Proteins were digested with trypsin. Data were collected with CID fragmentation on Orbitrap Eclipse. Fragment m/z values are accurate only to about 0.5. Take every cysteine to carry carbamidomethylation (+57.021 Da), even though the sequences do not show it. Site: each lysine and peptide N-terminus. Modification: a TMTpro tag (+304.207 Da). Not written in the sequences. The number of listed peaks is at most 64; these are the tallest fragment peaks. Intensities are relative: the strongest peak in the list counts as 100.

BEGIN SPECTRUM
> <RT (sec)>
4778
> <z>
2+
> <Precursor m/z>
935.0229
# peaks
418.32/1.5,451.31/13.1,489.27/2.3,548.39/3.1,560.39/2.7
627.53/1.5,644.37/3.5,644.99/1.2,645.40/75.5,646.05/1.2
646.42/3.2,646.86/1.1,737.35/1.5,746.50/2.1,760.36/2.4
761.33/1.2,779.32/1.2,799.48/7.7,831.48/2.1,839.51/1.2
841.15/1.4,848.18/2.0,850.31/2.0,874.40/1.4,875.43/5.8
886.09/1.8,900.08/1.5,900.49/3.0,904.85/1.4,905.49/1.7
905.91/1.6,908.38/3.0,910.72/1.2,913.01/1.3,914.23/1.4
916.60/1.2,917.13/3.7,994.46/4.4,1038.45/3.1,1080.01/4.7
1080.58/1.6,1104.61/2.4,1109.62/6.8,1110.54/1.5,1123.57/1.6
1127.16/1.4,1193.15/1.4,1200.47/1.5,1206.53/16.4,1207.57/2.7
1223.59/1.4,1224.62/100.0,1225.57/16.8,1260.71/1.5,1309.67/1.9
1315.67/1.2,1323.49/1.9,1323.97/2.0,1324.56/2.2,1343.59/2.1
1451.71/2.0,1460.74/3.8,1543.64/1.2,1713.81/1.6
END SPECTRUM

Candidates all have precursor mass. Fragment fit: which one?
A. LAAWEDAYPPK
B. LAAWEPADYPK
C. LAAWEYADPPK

Option: C; peptide: LAAWEYADPPK. Series b and y, matched ions: 13 for A, 11 for B and 17 for C.

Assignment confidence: confident
Peaks accounted for:
y1 +K	451.31
y2 +P	548.39
y3 +P	645.40
y4 +D	760.36
y5 +A	831.48
y6 +Y	994.46
y10	1451.71
b2 +LA	489.27
b3 +A	560.39
b4 +W	746.50
b5 +E	875.43
b6 +Y	1038.45
b7 +A	1109.62
b8 +D	1224.62
b8-H2O	1206.53
y4 isotope	761.33
b7 isotope	1110.54
b8-H2O isotope	1207.57
b8 isotope	1225.57